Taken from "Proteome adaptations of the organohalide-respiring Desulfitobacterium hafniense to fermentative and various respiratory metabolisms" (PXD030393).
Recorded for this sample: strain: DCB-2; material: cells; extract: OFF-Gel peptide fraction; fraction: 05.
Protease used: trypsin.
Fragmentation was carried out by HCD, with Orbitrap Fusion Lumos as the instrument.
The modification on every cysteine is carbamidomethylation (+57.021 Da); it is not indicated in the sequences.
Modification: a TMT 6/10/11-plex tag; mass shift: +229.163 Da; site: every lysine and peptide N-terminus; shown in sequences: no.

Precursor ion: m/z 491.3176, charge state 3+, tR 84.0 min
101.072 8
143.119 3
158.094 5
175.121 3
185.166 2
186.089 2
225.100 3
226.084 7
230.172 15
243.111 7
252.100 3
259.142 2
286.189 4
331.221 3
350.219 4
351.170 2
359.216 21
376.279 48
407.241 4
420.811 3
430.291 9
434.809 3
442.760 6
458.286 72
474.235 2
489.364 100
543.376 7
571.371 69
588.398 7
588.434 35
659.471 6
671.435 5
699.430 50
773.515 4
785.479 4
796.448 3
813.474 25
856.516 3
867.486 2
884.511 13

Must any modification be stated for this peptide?
The answer is no.

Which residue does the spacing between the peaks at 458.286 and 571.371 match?
The gap equals 113.085 and corresponds to leucine or isoleucine (L/I), which has a residue mass of 113.084.

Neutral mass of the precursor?
The calculation (m/z − 1.00728) × 3 returns 1470.931 Da.

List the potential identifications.
EVIQNAVLK
Confidence: 0.99
Also possible: none

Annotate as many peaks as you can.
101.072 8 Q immonium
143.119 3 ?
158.094 5 int NA-CO
175.121 3 ?
185.166 2 ?
186.089 2 int NA
225.100 3 ?
226.084 7 ?
230.172 15 intact tag
243.111 7 int QN
252.100 3 ?
259.142 2 ?
286.189 4 ?
331.221 3 a1
350.219 4 ?
351.170 2 ?
359.216 21 b1
376.279 48 y1
407.241 4 ?
420.811 3 ?
430.291 9 a2
434.809 3 ?
442.760 6 ?
458.286 72 b2
474.235 2 ?
489.364 100 y2
543.376 7 a3
571.371 69 b3
588.398 7 ?
588.434 35 y3
659.471 6 y4
671.435 5 a4
699.430 50 b4
773.515 4 y5
785.479 4 a5
796.448 3 b5-NH3
813.474 25 b5
856.516 3 a6
867.486 2 b6-NH3
884.511 13 b6

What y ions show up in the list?
y1, y2, y3, y4 and y5.